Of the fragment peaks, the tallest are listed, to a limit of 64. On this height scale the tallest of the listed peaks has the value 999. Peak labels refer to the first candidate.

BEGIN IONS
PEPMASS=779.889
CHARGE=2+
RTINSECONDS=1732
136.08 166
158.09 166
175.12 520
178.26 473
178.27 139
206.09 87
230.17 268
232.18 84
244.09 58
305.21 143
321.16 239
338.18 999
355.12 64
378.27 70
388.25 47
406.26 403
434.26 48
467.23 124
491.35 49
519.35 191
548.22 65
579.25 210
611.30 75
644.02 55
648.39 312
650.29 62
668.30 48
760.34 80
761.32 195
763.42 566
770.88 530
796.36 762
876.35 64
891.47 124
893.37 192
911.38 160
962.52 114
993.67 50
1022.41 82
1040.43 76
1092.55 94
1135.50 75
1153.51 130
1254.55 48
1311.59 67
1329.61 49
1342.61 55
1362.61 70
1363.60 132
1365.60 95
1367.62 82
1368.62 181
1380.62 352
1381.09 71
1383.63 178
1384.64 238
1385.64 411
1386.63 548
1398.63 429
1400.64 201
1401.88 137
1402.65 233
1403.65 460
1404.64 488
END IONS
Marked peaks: 158.09 -> y1-NH3; 175.12 -> y1; 305.21 -> cleaved tag; 378.27 -> a1; 406.26 -> b1; 491.35 -> a2; 519.35 -> b2; 648.39 -> b3; 650.29 -> y5-H2O; 668.30 -> y5; 763.42 -> b4; 770.88 -> parent-H2O(2+); 796.36 -> y6; 891.47 -> b5; 893.37 -> y7-H2O; 911.38 -> y7; 1022.41 -> y8-H2O; 1040.43 -> y8; 1135.50 -> y9-H2O; 1153.51 -> y9; 1367.62 -> b9-NH3; 1384.64 -> b9
Proposed peptide: (tmtpro)-TLEDQMNE(-h2o)HR (high)
Modifications: a TMTpro tag on the N-terminus and dehydration on E8 | Chemical formula: C58[13C]7H104N18[15N]2O22S | Bond coverage: 6 of 9 | Organism: Mus musculus | Observed mass: 1557.763 Da

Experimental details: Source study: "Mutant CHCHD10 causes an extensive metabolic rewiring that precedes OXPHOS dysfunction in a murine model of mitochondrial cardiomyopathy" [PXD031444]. The biological material was derived from Mus musculus. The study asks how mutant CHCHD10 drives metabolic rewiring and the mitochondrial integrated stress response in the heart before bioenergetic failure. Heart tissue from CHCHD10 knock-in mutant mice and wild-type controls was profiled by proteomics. Experimental condition: material: heart. The digestion used trypsin. How were the spectra acquired? On Orbitrap Fusion Lumos, using HCD.